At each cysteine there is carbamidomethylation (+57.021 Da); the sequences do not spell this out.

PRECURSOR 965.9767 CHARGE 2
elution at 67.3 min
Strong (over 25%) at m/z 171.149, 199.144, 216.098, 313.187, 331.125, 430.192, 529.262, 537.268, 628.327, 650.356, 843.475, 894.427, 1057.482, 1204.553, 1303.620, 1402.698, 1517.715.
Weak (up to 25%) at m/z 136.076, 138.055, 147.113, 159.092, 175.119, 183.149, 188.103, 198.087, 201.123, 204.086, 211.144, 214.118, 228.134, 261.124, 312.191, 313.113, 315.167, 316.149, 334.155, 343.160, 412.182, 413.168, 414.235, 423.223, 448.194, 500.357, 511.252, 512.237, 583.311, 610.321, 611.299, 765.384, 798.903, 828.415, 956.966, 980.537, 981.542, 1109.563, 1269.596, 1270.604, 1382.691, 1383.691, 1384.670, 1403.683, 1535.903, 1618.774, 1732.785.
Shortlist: {"VVNTDVVFYEDLNFEK": "firm, 99%"}
Modifications: none; Elemental formula: C89H131N19O29; Calculated monoisotopic mass: 1929.9360 Da; Precursor mass error: +1.5 ppm; Matched intensity: 73%; Cleavages seen: 13 of 15; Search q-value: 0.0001; Protein match: Eukaryotic translation initiation factor 2A (PSYICH_LOCUS9688, A0A9P0CVC7); Protein positions: 142-157; Measured neutral mass: 1929.939 Da; Residues the ladder does not order: F14-E15
Peak annotations: y9 at 1204.553, y10 at 1303.620, b5 at 529.262, a2 at 171.149, int. NT at 216.098, int. VNTD at 430.192, y8 at 1057.482, b2 at 199.144, int. NTD at 331.125, y4 at 537.268, b3 at 313.187, y7 at 894.427, b6 at 628.327, y11 at 1402.698, y12 at 1517.715, y5 at 650.356, b5-18 at 511.252, b6-17 at 611.299, p-18^2 at 956.966, imm(Y) at 136.076, y6 at 765.384, y3 at 423.223, y13 at 1618.774, b5-17 at 512.237, b6-18 at 610.321, y1 at 147.113, int. LN at 228.134, int. VN at 214.118, int. NT-28 at 188.103, int. VNT at 315.167, int. TDV at 316.149, int. NT-18 at 198.087, int. NTD-18 at 313.113, b4 at 414.235, int. DLN at 343.160, y11-18 at 1384.670

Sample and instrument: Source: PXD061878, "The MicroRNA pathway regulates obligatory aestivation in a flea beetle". The sample material stems from Psylliodes chrysocephalus. Sample details: material: whole body, adult females (pool of 4). Proteolytic enzyme: trypsin. Peptides were fragmented with HCD and the spectra were recorded on Q Exactive.